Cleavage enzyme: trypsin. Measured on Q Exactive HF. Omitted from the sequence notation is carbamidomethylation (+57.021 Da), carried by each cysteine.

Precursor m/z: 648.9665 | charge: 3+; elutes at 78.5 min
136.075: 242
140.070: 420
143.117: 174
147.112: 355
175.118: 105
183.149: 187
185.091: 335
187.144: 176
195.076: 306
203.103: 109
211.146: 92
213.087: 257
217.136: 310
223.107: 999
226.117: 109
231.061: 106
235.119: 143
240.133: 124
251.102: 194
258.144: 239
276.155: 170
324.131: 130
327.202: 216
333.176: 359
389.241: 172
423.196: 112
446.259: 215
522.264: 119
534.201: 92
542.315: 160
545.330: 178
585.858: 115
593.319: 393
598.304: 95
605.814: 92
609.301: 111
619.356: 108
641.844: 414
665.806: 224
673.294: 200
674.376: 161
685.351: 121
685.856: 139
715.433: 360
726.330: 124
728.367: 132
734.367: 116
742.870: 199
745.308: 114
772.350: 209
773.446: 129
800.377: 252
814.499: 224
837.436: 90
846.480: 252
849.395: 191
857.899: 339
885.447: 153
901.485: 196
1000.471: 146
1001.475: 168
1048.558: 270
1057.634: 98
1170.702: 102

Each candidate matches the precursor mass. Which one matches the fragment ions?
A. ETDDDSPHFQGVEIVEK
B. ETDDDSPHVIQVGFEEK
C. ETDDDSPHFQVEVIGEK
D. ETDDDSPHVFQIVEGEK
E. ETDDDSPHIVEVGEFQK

Candidate C, ETDDDSPHFQVEVIGEK. The b and y ion matches total 11 for A, 10 for B, 15 for C, 11 for D and 8 for E.

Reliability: secure
Assignments:
  147.112 y(1)
  203.103 a(2)
  213.087 b(2)-H2O
  258.144 y(2)-H2O
  276.155 y(2)
  333.176 y(3)
  446.259 y(4)
  545.330 y(5)
  593.319 y(10)++
  641.844 y(11)++
  674.376 y(6)
  685.351 y(12)++
  685.856 y(12)++ isotope
  734.367 y(13)-NH3++
  742.870 y(13)++
  773.446 y(7)
  800.377 y(14)++
  849.395 y(15)-NH3++
  857.899 y(15)++
  901.485 y(8)
  1048.558 y(9)
Likely interfering peptide: SYGEHVVLDKVNIVIEK (3+, m/z 648.03): b(2) 251.102, y(3) 389.241, b(6) 673.294, y(6) 715.433, y(7) 814.499, b(8) 885.447, b(9) 1000.471, y(10) 1170.702